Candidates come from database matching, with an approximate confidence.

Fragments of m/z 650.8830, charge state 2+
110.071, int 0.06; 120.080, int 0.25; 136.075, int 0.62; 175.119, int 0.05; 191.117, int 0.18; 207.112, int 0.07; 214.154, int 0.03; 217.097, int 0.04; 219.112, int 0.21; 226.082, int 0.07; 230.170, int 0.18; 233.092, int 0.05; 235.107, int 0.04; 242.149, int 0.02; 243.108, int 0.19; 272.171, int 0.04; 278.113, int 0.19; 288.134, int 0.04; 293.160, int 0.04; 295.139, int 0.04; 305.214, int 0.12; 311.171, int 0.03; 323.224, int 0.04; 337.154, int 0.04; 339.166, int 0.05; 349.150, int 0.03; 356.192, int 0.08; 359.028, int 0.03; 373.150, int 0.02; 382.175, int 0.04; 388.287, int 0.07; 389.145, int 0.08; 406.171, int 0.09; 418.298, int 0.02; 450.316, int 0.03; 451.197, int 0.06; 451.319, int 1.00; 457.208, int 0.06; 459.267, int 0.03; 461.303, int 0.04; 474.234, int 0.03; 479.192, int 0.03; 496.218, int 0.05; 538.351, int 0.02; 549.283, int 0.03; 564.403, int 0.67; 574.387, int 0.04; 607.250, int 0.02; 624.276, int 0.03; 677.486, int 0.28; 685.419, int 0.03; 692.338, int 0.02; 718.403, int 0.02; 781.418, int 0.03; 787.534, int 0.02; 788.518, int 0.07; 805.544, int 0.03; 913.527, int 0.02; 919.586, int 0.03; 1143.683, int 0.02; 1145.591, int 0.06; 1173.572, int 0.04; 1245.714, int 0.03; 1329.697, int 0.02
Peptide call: FAYNQLIK[TMTpro] [99%]
Precursor mass error: +0.2 ppm | Explained intensity: 73% | Bond coverage: 6 of 7 | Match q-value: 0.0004 | Protein: Collagen alpha-2(VI) chain (Col6a2, Q02788) | Protein positions: 724-731 | Order taken from the database: F1-A2
Peak identities:
120.080 imm(F)
136.075 imm(Y)
191.117 a2
207.112 int AY-28
214.154 int QL-28
219.112 b2
235.107 int AY
242.149 int QL
243.108 int NQ
278.113 int YN
305.214 tag ion
349.150 int AYN
356.192 int NQL
382.175 b3
406.171 int YNQ
451.319 y1
479.192 b4-17
496.218 b4
564.403 y2
607.250 b5-17
624.276 b5
677.486 y3
787.534 y4-18
788.518 y4-17
805.544 y4
919.586 y5

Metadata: The sample was prepared from Mus musculus. Sample conditions: material: chondrocytes; extract: total protein (unenriched); fraction: 10. Enzymatic digestion was performed using trypsin. Which instrument? Orbitrap Fusion Lumos.